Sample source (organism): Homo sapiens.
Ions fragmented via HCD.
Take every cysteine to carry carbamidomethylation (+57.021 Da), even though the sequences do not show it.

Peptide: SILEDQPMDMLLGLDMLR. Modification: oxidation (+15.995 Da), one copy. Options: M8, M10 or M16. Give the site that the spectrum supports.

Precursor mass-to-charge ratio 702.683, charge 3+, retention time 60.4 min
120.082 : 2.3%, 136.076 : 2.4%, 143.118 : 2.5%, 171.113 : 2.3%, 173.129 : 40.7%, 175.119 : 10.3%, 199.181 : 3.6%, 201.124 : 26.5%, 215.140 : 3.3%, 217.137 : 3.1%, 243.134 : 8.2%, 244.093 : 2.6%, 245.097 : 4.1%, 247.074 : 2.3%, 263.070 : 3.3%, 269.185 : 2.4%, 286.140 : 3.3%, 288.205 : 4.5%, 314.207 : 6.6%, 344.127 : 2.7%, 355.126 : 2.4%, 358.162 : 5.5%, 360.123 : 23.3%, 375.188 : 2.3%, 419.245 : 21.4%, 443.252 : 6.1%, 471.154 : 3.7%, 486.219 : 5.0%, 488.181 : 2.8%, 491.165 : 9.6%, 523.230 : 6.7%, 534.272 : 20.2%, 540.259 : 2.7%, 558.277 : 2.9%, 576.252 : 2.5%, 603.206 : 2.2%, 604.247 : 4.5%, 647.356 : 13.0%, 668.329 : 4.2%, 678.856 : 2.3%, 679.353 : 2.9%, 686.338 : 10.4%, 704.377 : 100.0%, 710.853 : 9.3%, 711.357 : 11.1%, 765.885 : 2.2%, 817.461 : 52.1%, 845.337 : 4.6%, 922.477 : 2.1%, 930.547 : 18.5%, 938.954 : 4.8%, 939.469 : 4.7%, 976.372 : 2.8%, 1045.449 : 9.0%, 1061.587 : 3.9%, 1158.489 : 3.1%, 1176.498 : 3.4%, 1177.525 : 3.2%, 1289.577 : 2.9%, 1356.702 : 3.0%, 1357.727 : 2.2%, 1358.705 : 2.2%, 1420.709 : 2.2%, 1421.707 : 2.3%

b9 at 1045.449 and y9 at 1061.587: consistent with M8, not with M10. For y3 at 419.245, y6 at 704.377 and y7 at 817.461, M8 gives a match and placement on M16 gives none. Site assignment: M8 (SILEDQPM[Oxidation]DMLLGLDMLR).

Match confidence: high
Fragment assignments:
704.38 y6
817.46 y7
173.13 a2
201.12 b2
360.12 internal PM[Oxidation]D
419.25 y3
534.27 y4
930.55 y8
647.36 y5
711.36 y12^2+ iso1
686.34 b6
175.12 y1
491.17 internal PM[Oxidation]DM
710.85 y12^2+
1045.45 b9
243.13 internal LE
314.21 b3
443.25 b4
358.16 internal LED
486.22 internal LEDQ
288.21 y2
604.25 internal PM[Oxidation]DML
668.33 b6-H2O
245.10 internal PM[Oxidation]
1061.59 y9
1176.50 b10
215.14 internal LE-CO
286.14 internal GLD
263.07 internal M[Oxidation]D
1158.49 b10-H2O
1356.70 y12-CH4SO
1289.58 b11
558.28 b5
679.35 y12-CH4SO^2+ iso1
488.18 internal DQPM[Oxidation]
244.09 internal DQ
143.12 internal LG-CO
1421.71 y12 iso1
678.86 y12-CH4SO^2+
247.07 internal DM
171.11 internal LG
1420.71 y12
765.89 y13-H2O^2+